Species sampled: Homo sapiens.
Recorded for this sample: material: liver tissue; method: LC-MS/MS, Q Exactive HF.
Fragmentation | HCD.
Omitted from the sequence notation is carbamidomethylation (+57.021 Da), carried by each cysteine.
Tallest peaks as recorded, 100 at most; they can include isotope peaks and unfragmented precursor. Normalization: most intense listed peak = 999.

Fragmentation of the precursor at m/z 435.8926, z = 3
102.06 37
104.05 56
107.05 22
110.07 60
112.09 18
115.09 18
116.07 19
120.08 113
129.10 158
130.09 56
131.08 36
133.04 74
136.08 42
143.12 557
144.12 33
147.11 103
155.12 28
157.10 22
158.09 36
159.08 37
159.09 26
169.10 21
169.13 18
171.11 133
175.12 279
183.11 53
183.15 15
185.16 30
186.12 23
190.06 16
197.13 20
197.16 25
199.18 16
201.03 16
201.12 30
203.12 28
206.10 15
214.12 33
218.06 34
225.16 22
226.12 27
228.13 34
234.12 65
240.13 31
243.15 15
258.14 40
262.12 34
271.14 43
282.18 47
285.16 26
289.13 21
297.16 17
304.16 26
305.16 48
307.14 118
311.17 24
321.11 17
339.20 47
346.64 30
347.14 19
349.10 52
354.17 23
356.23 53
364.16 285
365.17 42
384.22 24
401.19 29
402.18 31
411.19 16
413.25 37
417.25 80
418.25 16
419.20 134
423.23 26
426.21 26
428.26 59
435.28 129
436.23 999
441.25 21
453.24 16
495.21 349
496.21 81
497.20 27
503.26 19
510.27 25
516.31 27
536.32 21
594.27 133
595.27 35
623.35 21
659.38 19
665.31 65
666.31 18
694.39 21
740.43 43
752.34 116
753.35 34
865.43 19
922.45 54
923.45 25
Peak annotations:
m/z 147.11: y1 +K
m/z 307.14: y2 +C
m/z 364.16: y3 +G
m/z 495.21: y4 +M
m/z 594.27: y5 +V
m/z 665.31: y6 +A
m/z 752.34: y7 +S
m/z 865.43: y8 +L
m/z 922.45: y9 +G
m/z 171.11: b2 +GL
m/z 228.13: b3 +G
m/z 285.16: b4 +G
m/z 384.22: b5 +V
m/z 441.25: b6 +G
m/z 129.10: y1-18
m/z 130.09: y1-17
m/z 289.13: y2-18
m/z 423.23: b6-18
m/z 536.32: b7-18
m/z 623.35: b8-18
m/z 694.39: b9-18
m/z 143.12: a2
m/z 356.23: a5
m/z 413.25: a6
m/z 131.08: int. SA-28
m/z 157.10: int. GV
m/z 159.08: int. SA
m/z 183.11: int. LS-18
m/z 190.06: int. GC-28
m/z 201.12: int. LS
m/z 214.12: int. GGV
m/z 218.06: int. GC
m/z 240.13: int. GLS-18
m/z 258.14: int. GLS
m/z 271.14: int. GGVG
m/z 349.10: int. MGC
m/z 104.05: immonium M
m/z 133.04: immonium C(cam)
m/z 144.12: a2 M+1
m/z 365.17: y3 M+1
m/z 496.21: y4 M+1
m/z 666.31: y6 M+1
m/z 753.35: y7 M+1
m/z 923.45: y9 M+1
Call: GLGGVGLSAVMGCK
Confidence: 99%
Close rivals: -
Modifications: only the fixed ones
Molecular formula: C54H96N16O17S2
Calculated monoisotopic mass: 1304.6581 Da
Intensity explained: 51%
Bond coverage: 12 of 13
Precursor neutral mass: 1304.656 Da